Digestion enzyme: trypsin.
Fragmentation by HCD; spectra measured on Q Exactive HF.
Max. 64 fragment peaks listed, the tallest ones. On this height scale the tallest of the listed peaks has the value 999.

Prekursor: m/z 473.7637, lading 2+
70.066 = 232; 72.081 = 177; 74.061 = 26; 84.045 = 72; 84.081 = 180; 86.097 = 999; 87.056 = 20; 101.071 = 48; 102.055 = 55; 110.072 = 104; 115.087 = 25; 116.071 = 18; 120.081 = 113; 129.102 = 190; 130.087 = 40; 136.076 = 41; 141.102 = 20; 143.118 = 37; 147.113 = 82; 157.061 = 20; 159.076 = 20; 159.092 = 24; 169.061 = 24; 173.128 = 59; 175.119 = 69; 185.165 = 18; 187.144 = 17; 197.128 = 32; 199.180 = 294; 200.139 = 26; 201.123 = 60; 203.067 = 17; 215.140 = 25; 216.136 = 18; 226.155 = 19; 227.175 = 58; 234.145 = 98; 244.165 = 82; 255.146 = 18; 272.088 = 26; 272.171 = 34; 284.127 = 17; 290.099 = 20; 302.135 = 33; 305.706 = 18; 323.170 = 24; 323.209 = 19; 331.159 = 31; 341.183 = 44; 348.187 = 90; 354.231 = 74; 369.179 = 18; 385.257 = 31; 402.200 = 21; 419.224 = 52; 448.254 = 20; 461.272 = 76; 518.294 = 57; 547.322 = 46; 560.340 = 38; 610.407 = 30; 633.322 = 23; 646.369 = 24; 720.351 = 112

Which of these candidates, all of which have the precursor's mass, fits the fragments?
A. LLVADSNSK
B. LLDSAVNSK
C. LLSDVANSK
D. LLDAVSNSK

Candidate C. Count the b and y ions that match: 5 for A, 6 for B, 8 for C and 5 for D.

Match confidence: 0.99
Identified fragments:
| m/z | ion |
|---|---|
| 86.097 | imm(L/I) |
| 199.180 | a2 |
| 129.102 | y1-H2O |
| 84.081 | imm(K-NH3) |
| 72.081 | imm(V) |
| 720.351 | y7 |
| 234.145 | y2 |
| 348.187 | y3 |
| 147.113 | y1 |
| 201.123 | internal LS |
| 173.128 | internal LS-CO |
| 227.175 | b2 |
| 518.294 | y5 |
| 419.224 | y4 |
| 130.087 | y1-NH3 |
| 302.135 | internal SDV |
| 331.159 | y3-NH3 |
| 633.322 | y6 |
| 402.200 | y4-NH3 |
| 87.056 | imm(N) |
| 216.136 | y2-H2O |
| 203.067 | internal SD |